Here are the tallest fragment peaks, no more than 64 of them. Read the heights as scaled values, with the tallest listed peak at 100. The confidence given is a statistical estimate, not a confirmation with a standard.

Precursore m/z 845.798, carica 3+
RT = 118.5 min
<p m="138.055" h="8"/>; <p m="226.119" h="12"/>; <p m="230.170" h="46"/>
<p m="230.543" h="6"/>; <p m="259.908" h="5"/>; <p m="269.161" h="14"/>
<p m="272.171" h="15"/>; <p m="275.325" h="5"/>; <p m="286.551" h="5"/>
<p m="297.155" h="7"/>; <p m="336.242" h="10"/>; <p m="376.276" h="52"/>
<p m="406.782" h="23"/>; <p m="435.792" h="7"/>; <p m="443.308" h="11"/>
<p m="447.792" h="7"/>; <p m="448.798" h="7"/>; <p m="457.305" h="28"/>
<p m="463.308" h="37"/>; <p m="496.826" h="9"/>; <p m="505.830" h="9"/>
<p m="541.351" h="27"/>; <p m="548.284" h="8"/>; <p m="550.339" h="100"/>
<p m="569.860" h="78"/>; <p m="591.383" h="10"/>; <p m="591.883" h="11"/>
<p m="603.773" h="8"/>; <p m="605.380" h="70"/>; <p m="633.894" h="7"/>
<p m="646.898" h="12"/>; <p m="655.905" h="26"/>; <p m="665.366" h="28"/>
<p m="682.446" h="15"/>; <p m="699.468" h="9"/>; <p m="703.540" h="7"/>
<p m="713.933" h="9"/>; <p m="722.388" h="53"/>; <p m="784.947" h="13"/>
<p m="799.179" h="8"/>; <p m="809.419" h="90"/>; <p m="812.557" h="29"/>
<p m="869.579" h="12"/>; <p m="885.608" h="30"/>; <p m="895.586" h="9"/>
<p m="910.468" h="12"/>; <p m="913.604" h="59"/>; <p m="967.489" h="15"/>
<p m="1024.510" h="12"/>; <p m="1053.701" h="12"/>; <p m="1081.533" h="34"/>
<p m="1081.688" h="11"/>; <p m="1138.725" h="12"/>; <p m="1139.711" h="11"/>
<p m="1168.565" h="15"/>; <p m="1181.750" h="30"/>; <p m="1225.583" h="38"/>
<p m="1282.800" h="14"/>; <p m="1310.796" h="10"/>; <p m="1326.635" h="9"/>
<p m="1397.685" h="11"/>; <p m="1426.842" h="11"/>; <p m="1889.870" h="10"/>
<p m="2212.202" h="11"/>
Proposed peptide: (tmt)-RVTLLTPAGATGSGGGTSGDSSK(tmt) 99%
Calculated mass: 2534.3706 Da
Explained intensity: 79%
Bonds covered: 19 of 22
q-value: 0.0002
Protein: Regulator of nonsense transcripts 3B (UPF3B, Q9BZI7)
Order not shown by the fragments: R1-L4
Annotated peaks:
<p m="138.055" h="8"/> = ?; <p m="226.119" h="12"/> = internal PAG; <p m="230.170" h="46"/> = cleaved tag
<p m="230.543" h="6"/> = ?; <p m="259.908" h="5"/> = ?; <p m="269.161" h="14"/> = ?
<p m="272.171" h="15"/> = ?; <p m="275.325" h="5"/> = ?; <p m="286.551" h="5"/> = ?
<p m="297.155" h="7"/> = internal PAGA; <p m="336.242" h="10"/> = ?; <p m="376.276" h="52"/> = y1
<p m="406.782" h="23"/> = b5++; <p m="435.792" h="7"/> = ?; <p m="443.308" h="11"/> = ?
<p m="447.792" h="7"/> = ?; <p m="448.798" h="7"/> = ?; <p m="457.305" h="28"/> = b6++
<p m="463.308" h="37"/> = y2; <p m="496.826" h="9"/> = b7-H2O++; <p m="505.830" h="9"/> = b7++
<p m="541.351" h="27"/> = b8++; <p m="548.284" h="8"/> = ?; <p m="550.339" h="100"/> = y3
<p m="569.860" h="78"/> = b9++; <p m="591.383" h="10"/> = ?; <p m="591.883" h="11"/> = ?
<p m="603.773" h="8"/> = ?; <p m="605.380" h="70"/> = b10++; <p m="633.894" h="7"/> = ?
<p m="646.898" h="12"/> = b11-H2O++; <p m="655.905" h="26"/> = b11++; <p m="665.366" h="28"/> = y4
<p m="682.446" h="15"/> = b4-NH3; <p m="699.468" h="9"/> = b4; <p m="703.540" h="7"/> = ?
<p m="713.933" h="9"/> = ?; <p m="722.388" h="53"/> = y5; <p m="784.947" h="13"/> = b15++
<p m="799.179" h="8"/> = ?; <p m="809.419" h="90"/> = y6; <p m="812.557" h="29"/> = b5
<p m="869.579" h="12"/> = ?; <p m="885.608" h="30"/> = a6; <p m="895.586" h="9"/> = b6-H2O
<p m="910.468" h="12"/> = y7; <p m="913.604" h="59"/> = b6; <p m="967.489" h="15"/> = y8
<p m="1024.510" h="12"/> = y9; <p m="1053.701" h="12"/> = a8; <p m="1081.533" h="34"/> = y10
<p m="1081.688" h="11"/> = b8; <p m="1138.725" h="12"/> = ?; <p m="1139.711" h="11"/> = ?
<p m="1168.565" h="15"/> = y11; <p m="1181.750" h="30"/> = ?; <p m="1225.583" h="38"/> = y12
<p m="1282.800" h="14"/> = a11; <p m="1310.796" h="10"/> = b11; <p m="1326.635" h="9"/> = y13
<p m="1397.685" h="11"/> = ?; <p m="1426.842" h="11"/> = ?; <p m="1889.870" h="10"/> = ?
<p m="2212.202" h="11"/> = ?

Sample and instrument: The specimen is from Homo sapiens. The enzyme used for digestion was trypsin. MS/MS on Q Exactive, fragmentation by HCD.